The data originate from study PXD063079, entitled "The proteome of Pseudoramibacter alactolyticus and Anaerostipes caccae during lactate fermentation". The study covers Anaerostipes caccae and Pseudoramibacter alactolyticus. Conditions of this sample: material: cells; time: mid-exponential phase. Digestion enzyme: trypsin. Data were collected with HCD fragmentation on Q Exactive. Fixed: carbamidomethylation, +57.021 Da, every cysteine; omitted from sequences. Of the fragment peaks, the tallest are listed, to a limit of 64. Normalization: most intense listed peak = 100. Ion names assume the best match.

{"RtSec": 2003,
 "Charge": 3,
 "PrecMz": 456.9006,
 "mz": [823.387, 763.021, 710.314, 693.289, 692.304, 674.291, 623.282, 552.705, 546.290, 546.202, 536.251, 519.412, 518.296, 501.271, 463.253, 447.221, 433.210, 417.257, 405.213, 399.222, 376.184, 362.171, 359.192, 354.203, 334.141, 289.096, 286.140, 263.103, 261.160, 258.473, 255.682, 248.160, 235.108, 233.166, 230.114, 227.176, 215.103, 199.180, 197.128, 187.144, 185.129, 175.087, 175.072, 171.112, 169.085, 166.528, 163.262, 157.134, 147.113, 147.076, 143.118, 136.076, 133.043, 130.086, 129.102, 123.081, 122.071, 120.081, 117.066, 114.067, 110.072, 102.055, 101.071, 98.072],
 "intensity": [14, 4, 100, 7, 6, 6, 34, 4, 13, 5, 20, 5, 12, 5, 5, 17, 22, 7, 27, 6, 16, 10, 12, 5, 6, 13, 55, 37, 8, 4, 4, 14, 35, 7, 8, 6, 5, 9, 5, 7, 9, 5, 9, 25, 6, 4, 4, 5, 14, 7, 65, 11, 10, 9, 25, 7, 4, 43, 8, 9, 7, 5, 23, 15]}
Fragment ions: 101.071 -> imm. Q; 120.081 -> imm. F; 129.102 -> y1-H2O; 130.086 -> y1-NH3; 133.043 -> imm. C(cam); 143.118 -> a2; 147.076 -> SS-CO internal; 147.113 -> y1; 171.112 -> b2; 175.072 -> SS internal; 199.180 -> LI-CO internal; 215.103 -> VD internal; 227.176 -> LI internal; 230.114 -> QT internal; 233.166 -> FL-CO internal; 235.108 -> DF-CO internal; 248.160 -> y2; 261.160 -> FL internal; 263.103 -> DF internal; 286.140 -> b3; 289.096 -> CQ internal; 359.192 -> y3-NH3; 362.171 -> VDF internal; 376.184 -> DFL internal; 405.213 -> a4; 433.210 -> b4; 518.296 -> a5; 536.251 -> y4; 546.290 -> b5; 623.282 -> y5; 692.304 -> y6-H2O; 693.289 -> y6-NH3; 710.314 -> y6
Sequence: AVDFLISSCQTK [near certain, 99%]
Modifications: only the fixed ones
Chemical formula: C59H97N15O20S
Precursor error: +3.3 ppm
Matched intensity: 77%
Bonds covered: 9 of 11
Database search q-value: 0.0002
Source protein: Trigger factor (tig, B0MBM3)
Location: 417-428
Organism: Anaerostipes caccae